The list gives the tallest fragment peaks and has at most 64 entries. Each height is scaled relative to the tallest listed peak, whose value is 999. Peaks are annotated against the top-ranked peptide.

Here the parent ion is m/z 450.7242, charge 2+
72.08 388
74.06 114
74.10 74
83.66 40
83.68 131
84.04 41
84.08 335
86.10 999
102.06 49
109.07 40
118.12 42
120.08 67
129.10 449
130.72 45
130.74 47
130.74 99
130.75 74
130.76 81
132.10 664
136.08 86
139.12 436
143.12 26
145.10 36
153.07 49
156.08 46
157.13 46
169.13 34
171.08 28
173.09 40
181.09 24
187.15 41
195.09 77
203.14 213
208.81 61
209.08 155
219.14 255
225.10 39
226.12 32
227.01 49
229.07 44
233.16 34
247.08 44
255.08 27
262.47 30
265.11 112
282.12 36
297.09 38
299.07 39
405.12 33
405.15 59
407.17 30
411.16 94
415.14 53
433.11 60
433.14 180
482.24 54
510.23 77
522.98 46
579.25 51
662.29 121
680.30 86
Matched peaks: 132.10 [y1+]; 203.14 [y2+]; 195.09 [b2+]; 282.12 [b3+]; 411.16 [b4+]; 510.23 [b5+]; 579.25 [b6-H2O+]; 680.30 [b7-H2O+]; 482.24 [a5+]; 72.08 [immonium V]; 74.06 [immonium T]; 84.04 [immonium E-H2O]; 86.10 [immonium L/I]; 102.06 [immonium E]
Rank 1: GHSEVSTAI (99%)
Elemental formula: C37H61N11O15; Precursor mass error: -1.1 ppm; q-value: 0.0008; Protein match: Protein RRP5 homolog (PDCD11, Q14690); Order not fixed by the main ion series: G1-H2, S6-T7

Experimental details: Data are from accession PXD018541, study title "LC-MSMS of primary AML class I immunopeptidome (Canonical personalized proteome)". Sample origin: Homo sapiens. The sample: material: leukemic blasts; clinical group: acute myeloid leukemia; extract: MHC class I peptides. No protease was used to prepare these peptides. Which instrument? Q Exactive HF.